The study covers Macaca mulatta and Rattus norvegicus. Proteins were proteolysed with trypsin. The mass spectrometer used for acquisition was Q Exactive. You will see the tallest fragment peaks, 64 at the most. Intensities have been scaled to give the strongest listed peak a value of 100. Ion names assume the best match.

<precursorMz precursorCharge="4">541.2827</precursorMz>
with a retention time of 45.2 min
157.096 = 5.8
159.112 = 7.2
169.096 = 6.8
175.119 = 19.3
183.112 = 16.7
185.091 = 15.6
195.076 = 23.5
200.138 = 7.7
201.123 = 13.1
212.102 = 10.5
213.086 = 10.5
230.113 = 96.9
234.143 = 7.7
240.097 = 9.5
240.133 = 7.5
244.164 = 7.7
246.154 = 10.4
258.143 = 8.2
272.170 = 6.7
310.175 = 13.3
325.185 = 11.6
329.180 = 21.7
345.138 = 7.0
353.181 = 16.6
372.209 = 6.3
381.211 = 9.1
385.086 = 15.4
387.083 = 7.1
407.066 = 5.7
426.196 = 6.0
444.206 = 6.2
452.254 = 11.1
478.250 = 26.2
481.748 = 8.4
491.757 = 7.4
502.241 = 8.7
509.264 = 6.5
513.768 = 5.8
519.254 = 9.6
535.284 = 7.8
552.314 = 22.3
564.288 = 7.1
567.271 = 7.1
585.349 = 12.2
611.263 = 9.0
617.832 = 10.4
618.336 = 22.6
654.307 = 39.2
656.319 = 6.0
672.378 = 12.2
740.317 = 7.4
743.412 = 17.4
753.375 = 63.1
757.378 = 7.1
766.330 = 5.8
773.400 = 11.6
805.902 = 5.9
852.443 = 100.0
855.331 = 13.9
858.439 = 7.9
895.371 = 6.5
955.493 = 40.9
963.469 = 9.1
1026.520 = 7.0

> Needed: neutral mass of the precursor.
Mass (neutral) 2161.102 Da, computed as (m/z − 1.00728) × 4.

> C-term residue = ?
R, that is, arginine.

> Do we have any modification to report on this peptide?
No, nothing to report.

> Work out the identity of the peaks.
175.119 y1
585.349 y5
672.378 y6
743.412 y7
372.209 y7++
858.439 y8
955.493 y9
478.250 y9++
1026.520 y10
513.768 y10++
564.288 y11++
757.378 y15++
805.902 y16++
200.138 b2
552.314 b6
325.185 b7++
183.112 b2-NH3
535.284 b6-NH3
509.264 b11-H2O++
353.181 internal-PSPA

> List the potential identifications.
1) AKPSPAPPSTTTAPDASGPQKR	0.90